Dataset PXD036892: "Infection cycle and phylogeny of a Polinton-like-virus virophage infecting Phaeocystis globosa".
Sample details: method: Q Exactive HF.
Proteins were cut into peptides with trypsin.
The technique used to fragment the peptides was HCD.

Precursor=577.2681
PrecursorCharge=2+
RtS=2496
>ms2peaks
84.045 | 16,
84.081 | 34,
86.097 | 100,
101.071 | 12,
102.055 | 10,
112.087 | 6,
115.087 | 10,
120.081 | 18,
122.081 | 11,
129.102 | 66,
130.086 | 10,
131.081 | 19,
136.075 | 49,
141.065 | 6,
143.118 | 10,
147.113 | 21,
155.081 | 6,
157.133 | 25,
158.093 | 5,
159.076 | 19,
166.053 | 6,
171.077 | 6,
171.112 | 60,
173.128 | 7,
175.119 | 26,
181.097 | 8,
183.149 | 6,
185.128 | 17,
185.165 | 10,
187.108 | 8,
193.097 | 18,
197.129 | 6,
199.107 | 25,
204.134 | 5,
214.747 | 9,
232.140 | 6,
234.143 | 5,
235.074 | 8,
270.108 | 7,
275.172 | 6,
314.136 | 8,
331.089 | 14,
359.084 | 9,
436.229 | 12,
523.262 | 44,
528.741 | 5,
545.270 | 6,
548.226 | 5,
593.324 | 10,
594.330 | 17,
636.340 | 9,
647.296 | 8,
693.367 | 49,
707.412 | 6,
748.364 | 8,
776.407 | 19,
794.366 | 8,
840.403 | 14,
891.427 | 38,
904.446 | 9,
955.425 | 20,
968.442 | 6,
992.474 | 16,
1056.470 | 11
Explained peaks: 175.119 [y1], 232.140 [y2], 436.229 [y4], 523.262 [y5], 636.340 [y6], 693.367 [y7], 840.403 [y8], 955.425 [y9], 1056.470 [y10], 528.741 [y10++], 199.107 [b2], 314.136 [b3], 158.093 [y1-NH3], 776.407 [y8-CH4SO], 891.427 [y9-CH4SO], 992.474 [y10-CH4SO], 181.097 [b2-H2O], 171.112 [a2], 545.270 [prec-CH4SO++], 86.097 [immonium L/I], 112.087 [immonium R-NH3], 120.081 [immonium F]
Suggested sequence: PTN[+0.9840]M[+15.9949]GISGFGR
Assignment confidence: 99%
Close rivals: none
Mods: deamidation on N3 and oxidation on M4; Chemical formula: C48H76N14O17S; Matched intensity: 48%; Bond coverage: 9 of 10; Protein: Glyceraldehyde-3-phosphate dehydrogenase (PANT1444_LOCUS10261, A0A7S0ELY2); Observed mass: 1152.522 Da